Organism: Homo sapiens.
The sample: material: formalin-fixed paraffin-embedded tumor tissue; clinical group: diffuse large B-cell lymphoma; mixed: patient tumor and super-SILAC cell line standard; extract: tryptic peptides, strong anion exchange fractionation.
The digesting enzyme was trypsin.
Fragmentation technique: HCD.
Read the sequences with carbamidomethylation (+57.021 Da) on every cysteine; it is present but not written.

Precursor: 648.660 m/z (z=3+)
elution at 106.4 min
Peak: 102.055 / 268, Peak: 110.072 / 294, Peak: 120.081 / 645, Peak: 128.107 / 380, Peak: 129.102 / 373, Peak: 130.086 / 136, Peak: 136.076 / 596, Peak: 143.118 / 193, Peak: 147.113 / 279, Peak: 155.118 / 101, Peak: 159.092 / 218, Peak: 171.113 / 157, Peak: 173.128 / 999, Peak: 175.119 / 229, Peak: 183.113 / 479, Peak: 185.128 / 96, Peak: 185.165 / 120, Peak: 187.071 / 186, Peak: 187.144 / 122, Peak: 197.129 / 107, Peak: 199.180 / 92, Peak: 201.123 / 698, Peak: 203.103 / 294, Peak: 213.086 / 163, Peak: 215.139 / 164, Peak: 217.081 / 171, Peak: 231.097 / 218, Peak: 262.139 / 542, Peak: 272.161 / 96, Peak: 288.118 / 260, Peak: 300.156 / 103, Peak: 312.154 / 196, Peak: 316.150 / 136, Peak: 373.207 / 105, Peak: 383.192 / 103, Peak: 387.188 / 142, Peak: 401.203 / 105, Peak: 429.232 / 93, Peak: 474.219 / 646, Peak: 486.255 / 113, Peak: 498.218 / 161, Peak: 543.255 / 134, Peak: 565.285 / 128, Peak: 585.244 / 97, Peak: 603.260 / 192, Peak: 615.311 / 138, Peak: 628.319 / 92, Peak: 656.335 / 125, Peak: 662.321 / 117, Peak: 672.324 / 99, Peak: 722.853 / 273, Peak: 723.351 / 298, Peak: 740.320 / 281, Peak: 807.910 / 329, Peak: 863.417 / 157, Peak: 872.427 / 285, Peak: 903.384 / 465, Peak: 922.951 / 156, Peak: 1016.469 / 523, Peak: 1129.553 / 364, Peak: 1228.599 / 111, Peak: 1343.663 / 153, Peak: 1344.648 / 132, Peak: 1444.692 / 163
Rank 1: VTEGLTDVILYHQ(deam)PDDK (0.99)
Mods: deamidation on Q13 | Intensity explained: 79% | Bond coverage: 14 of 16 | Source protein: Heterogeneous nuclear ribonucleoprotein Q (SYNCRIP, O60506) | Protein's organism: Homo sapiens | Neutral mass: 1942.958 Da | Order not fixed by the main ion series: D7-V8, P14-D15
Fragment assignments: {"102.055": "imm(E)", "110.072": "imm(H)", "129.102": "y1-H2O", "130.086": "y1-NH3", "136.076": "imm(Y)", "143.118": "GL-CO internal", "147.113": "y1", "171.113": "GL internal", "173.128": "a2", "183.113": "b2-H2O", "187.071": "EG internal", "187.144": "LT-CO internal", "197.129": "LT-H2O internal", "201.123": "b2", "203.103": "TE-CO internal", "213.086": "PD internal", "215.139": "LT internal", "217.081": "TD internal", "231.097": "TE internal", "262.139": "y2", "272.161": "GLT internal", "288.118": "TEG internal", "300.156": "EGL internal", "312.154": "b3-H2O", "316.150": "TDV internal", "387.188": "b4", "401.203": "TEGL internal", "429.232": "LTDV internal", "474.219": "y4", "543.255": "LYHQ(deam) internal", "565.285": "y9++", "585.244": "y5-H2O", "603.260": "y5", "672.324": "y11++", "722.853": "y12++", "723.351": "y12++ 13C", "740.320": "y6", "807.910": "y14++", "863.417": "y15-H2O++", "872.427": "y15++", "903.384": "y7", "922.951": "y16++", "1016.469": "y8", "1129.553": "y9", "1444.692": "y12"}